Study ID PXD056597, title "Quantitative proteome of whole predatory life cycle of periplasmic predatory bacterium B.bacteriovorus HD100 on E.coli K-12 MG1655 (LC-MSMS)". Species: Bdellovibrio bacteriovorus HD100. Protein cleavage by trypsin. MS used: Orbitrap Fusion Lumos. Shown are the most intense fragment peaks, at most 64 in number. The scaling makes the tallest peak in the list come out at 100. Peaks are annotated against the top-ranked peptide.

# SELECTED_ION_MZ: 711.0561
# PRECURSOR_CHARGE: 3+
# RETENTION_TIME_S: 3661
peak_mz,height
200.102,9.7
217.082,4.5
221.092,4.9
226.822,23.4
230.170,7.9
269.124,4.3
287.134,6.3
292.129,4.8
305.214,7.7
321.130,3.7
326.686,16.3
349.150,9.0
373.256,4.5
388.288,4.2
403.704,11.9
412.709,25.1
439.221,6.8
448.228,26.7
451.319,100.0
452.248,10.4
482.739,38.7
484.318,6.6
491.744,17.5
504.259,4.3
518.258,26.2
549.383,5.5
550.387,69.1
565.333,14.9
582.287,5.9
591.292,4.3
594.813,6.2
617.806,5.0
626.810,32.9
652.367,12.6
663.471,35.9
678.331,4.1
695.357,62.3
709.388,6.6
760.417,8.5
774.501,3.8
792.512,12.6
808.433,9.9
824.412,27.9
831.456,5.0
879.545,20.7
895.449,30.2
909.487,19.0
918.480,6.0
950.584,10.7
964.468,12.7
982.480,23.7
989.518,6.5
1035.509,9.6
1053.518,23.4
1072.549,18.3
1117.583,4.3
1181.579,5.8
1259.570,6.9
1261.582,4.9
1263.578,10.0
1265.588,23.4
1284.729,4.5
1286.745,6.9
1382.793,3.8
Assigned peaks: y1 at 451.32, y2 at 550.39, y3 at 663.47, b6 at 895.45, b5 at 824.41, b7 at 982.48, b8 at 1053.52, y5 at 879.55, b2 at 565.33, b7-H2O at 964.47, b3 at 652.37, y4 at 792.51, y6 at 950.58, b1 at 452.25, AQ internal at 200.10, b8-H2O at 1035.51, b5-CH4SO at 760.42, whole tag at 305.21, b4 at 709.39, b8-CH4SO at 989.52, SAQ internal at 287.13, b7-CH4SO at 918.48, b9 at 1181.58, y14-H2O++ at 831.46, SE internal at 217.08, b9-CH4SO at 1117.58, SAQ-H2O internal at 269.12, y4-H2O at 774.50
First choice: [TMTpro]-M[Oxidation]LSGDASAQASELVK[TMTpro]
Probability: 99%
Not ruled out: nothing close
Calculated mass: 2130.1488 Da
Precursor error: -1.1 ppm
Intensity explained: 51%
Bond coverage: 14 of 14
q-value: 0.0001
Protein match: Electron transfer flavoprotein subunit beta (etfB, Q6MRQ2)
Protein positions: 234-248
Taxon: Bdellovibrio bacteriovorus
Order taken from the database: none